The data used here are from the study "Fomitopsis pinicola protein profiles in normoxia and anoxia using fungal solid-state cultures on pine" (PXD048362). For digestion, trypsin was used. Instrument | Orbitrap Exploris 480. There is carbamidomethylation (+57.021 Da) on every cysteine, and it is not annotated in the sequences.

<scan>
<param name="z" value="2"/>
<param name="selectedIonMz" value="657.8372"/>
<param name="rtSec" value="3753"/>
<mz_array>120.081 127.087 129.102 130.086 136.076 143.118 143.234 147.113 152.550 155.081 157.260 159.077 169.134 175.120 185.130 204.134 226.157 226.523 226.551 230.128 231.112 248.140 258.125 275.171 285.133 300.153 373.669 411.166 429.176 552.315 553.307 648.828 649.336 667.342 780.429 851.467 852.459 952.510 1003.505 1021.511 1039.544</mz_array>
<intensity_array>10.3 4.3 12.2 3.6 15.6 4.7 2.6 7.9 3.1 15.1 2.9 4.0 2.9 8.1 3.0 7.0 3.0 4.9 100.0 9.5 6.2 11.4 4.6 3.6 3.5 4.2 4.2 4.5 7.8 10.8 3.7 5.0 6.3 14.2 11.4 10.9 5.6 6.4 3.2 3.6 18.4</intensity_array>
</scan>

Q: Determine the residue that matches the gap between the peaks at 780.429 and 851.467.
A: The residue mass of alanine (A) is 71.037, which matches the gap of 71.038.

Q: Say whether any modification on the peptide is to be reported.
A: No, nothing to report.

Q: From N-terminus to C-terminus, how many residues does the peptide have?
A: Peptide length = 11 residues.

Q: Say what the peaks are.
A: 120.081 (imm(F)) | 136.076 (imm(Y)) | 175.120 (y1) | 248.140 (a2) | 258.125 (b2-H2O) | 552.315 (y4) | 648.828 (prec-H2O 2+) | 649.336 (prec-NH3 2+) | 667.342 (y5) | 780.429 (y6) | 851.467 (y7) | 952.510 (y8) | 1021.511 (b9-H2O) | 1039.544 (y9)

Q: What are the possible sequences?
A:
1. QFSTAIDLYTR 0.99

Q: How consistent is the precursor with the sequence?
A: m/z calculated: 657.8381. Resulting error: -1.3 ppm.

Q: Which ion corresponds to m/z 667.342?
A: That's y5 at m/z 667.342, in other words the last 5 residues (DLYTR), charge 1+.

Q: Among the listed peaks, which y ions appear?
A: y1, y4, y5, y6, y7, y8 and y9.

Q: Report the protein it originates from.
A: Uncharacterized protein (FOMPIDRAFT_50119, S8DTY1, Fomitopsis schrenkii), residues 13 to 23.